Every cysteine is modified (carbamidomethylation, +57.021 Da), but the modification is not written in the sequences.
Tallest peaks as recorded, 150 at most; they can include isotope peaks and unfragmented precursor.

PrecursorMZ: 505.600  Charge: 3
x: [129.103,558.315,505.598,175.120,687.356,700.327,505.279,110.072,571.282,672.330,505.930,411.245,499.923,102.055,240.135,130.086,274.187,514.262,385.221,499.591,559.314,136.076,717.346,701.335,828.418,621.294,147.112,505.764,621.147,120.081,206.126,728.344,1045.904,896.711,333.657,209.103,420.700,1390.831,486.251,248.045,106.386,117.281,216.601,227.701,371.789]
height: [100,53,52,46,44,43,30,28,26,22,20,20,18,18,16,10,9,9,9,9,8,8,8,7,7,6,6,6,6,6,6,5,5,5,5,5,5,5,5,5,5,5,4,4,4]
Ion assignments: 102.055 -> immonium E, 110.072 -> immonium H, 120.081 -> b2-NH3²⁺, 175.120 -> y1, 206.126 -> y3²⁺, 274.187 -> y2, 385.221 -> b3, 411.245 -> y3, 499.591 -> parent-H2O³⁺, 499.923 -> parent-NH3³⁺, 505.598 -> parent³⁺, 505.930 -> parent³⁺ isotope, 514.262 -> b4, 558.315 -> y4, 559.314 -> y4 isotope, 571.282 -> b5, 621.294 -> b10²⁺, 672.330 -> a6, 687.356 -> y5, 700.327 -> b6, 701.335 -> b6 isotope, 828.418 -> b7
Assignment: RVEEGEKEFHVR
Reliability: high
Mods: none
Chemical formula: C65H103N21O21
Matched intensity: 65%
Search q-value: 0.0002
Protein match: Platelet-activating factor acetylhydrolase 2, cytoplasmic (PAFAH2, Q99487)
Order taken from the database: R1-E3

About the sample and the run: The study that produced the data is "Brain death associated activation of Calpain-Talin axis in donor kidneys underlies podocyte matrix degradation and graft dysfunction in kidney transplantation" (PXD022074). The sample was taken from Homo sapiens. Sample details: run type: fraction series; material: kidney cortex biopsy, pooled; fraction: gel slice 15. Digestion protease: trypsin. Recorded on Q Exactive HF.